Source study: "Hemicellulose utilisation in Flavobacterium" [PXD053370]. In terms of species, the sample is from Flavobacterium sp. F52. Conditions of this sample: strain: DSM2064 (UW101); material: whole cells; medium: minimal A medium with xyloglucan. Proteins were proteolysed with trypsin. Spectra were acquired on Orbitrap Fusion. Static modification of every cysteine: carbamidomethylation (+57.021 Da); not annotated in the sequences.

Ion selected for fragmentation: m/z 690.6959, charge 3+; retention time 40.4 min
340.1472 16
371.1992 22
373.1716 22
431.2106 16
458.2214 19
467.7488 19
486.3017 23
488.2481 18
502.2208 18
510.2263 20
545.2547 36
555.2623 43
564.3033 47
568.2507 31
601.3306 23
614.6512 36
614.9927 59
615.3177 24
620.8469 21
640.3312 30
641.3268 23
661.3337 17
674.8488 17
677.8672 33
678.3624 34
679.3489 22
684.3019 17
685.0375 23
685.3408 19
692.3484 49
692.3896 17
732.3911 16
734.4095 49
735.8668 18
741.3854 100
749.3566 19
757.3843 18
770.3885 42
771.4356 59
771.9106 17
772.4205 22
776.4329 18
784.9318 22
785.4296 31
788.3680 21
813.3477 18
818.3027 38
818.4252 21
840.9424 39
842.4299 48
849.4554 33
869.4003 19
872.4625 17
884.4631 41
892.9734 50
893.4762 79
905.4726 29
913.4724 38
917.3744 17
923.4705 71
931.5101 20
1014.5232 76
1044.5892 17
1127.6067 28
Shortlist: {"N(deam)GISETINILTATPHSSSVK": "95%"}
Modified residues: deamidation on N1 | Formula: C88H148N24O33 | Theoretical neutral mass: 2069.0641 Da | Precursor mass error: +0.9 ppm | Intensity explained: 44% | Cleavages seen: 11 of 19 | Neutral mass: 2069.066 Da | Residues the ladder does not order: N1-I3, P14-K20
Explained peaks:
* 741.3854 = y7
* 893.4762 = y17²⁺ M+1
* 1014.5232 = y10
* 892.9734 = y17²⁺
* 734.4095 = y14²⁺
* 842.4299 = y8
* 564.3033 = y11²⁺
* 884.4631 = y17-NH3²⁺
* 840.9424 = y16-NH3²⁺
* 913.4724 = y9
* 849.4554 = y16²⁺
* 677.8672 = y13²⁺
* 785.4296 = y15²⁺ M+1
* 1127.6067 = y11
* 373.1716 = b4
* 784.9318 = y15²⁺
* 371.1992 = y7²⁺
* 620.8469 = y12²⁺
* 458.2214 = ETIN internal
* 502.2208 = b5
* 813.3477 = b8-NH3
* 776.4329 = y15-NH3²⁺
* 431.2106 = ISET internal